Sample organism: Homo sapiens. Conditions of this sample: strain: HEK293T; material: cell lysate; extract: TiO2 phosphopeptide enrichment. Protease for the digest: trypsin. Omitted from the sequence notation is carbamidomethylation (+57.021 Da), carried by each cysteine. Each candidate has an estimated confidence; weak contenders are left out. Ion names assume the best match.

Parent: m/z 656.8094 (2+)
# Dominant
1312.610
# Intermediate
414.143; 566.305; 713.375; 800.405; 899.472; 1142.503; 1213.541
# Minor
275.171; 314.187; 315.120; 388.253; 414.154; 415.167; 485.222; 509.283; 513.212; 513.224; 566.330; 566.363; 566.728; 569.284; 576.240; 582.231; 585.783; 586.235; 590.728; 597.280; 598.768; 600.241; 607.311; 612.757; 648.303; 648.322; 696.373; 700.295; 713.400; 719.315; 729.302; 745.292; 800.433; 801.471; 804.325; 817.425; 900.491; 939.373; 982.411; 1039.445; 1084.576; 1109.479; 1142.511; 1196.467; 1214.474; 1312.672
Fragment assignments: 275.171 is y3 +AGK, 509.283 is y5 +PH, 566.305 is y6 +G, 713.375 is y7 +F, 800.405 is y8 +S, 899.472 is y9 +V, 1142.503 is y10 +Y[Phospho], 1213.541 is y11 +A, 414.143 is b3 +VAY[Phospho], 513.212 is b4 +V, 600.241 is b5 +S, 804.325 is b7 +FG, 1109.479 is b10 +PHA, 598.768 is y11-NH3++, 582.231 is b5-H2O, 729.302 is b6-H2O, 648.303 is precursor-NH3++, 1312.610 is precursor
Candidate: VAY[Phospho]VSFGPHAGK
Confidence: confident
Modifications: phosphorylation on Y3
Formula: C58H86N15O18P
Precursor mass error: +2.3 ppm
Backbone bonds with an ion: 9 of 11
From protein: Large ribosomal subunit protein eL14 (RPL14, P50914)
Residues: 12-23
Stretches of unproven order: P8-H9, G11-K12